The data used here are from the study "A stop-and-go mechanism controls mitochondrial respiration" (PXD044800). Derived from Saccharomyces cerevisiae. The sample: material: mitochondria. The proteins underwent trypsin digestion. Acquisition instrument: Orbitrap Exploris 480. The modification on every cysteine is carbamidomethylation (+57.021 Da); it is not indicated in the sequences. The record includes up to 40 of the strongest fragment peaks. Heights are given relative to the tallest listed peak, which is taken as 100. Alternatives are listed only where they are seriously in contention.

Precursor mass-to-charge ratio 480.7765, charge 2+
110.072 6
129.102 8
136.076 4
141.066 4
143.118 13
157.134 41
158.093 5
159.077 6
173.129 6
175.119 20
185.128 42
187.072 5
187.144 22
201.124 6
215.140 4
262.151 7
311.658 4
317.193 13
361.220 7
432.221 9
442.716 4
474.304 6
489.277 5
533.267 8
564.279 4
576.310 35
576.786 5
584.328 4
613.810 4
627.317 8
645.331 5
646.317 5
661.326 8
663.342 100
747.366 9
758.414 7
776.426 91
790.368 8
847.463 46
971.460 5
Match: LALSSNISR
Probability: 0.99
Runners-up: none close
Error: -1.6 ppm
Share of listed intensity explained: 70%
Bond coverage: 7 of 8
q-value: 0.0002
Protein: Cytochrome b-c1 complex subunit 1, mitochondrial (COR1, P07256)
Position in protein: 91-99
Observed mass: 959.538 Da
Cleavage: one end was not made by the enzyme
Fragment assignments:
m/z 157.13: a2+
m/z 158.09: y1-NH3+
m/z 173.13: internal LS-CO
m/z 175.12: y1+
m/z 185.13: b2+
m/z 201.12: internal LS
m/z 262.15: y2+
m/z 489.28: y4+
m/z 576.31: y5+
m/z 645.33: y6-H2O+
m/z 646.32: y6-NH3+
m/z 663.34: y6+
m/z 758.41: y7-H2O+
m/z 776.43: y7+
m/z 847.46: y8+